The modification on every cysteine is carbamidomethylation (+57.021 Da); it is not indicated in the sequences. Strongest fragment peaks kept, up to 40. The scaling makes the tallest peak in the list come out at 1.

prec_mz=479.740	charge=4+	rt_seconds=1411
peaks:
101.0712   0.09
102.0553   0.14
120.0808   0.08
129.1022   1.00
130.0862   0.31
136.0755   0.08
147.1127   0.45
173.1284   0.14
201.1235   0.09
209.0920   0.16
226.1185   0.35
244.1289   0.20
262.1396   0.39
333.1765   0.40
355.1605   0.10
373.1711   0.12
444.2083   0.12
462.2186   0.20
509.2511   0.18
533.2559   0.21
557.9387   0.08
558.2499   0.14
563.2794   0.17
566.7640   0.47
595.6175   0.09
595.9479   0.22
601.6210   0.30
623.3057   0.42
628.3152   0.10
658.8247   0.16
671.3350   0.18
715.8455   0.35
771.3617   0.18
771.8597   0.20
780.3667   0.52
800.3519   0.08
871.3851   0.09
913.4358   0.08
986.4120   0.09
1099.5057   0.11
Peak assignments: 101.0712 -> imm. Q, 102.0553 -> imm. E, 129.1022 -> y1-H2O, 130.0862 -> y1-NH3, 147.1127 -> y1, 201.1235 -> a2, 244.1289 -> y2-H2O, 262.1396 -> y2, 333.1765 -> y3, 355.1605 -> int DKE-H2O, 373.1711 -> int DKE, 444.2083 -> y4-H2O, 462.2186 -> y4, 509.2511 -> y9++, 533.2559 -> y5, 558.2499 -> y10-NH3++, 563.2794 -> y15+++, 566.7640 -> y10++, 601.6210 -> y16+++, 623.3057 -> y11++, 628.3152 -> b11++, 658.8247 -> y12++, 671.3350 -> b6, 715.8455 -> y13++, 771.3617 -> y14-H2O++, 771.8597 -> y14-NH3++, 780.3667 -> y14++
Putative peptide: LDKENAIDRAEQAEADK
Match confidence: tentative, 50%
Competing matches: LDKENALDRAEQAEADK [tentative, 50%]
The I/L forms fit the peaks equally well.

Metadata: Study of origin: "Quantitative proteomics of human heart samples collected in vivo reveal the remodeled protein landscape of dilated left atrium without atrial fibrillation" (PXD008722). Species of origin: Homo sapiens. Protease: trypsin. Setup: Q Exactive, HCD.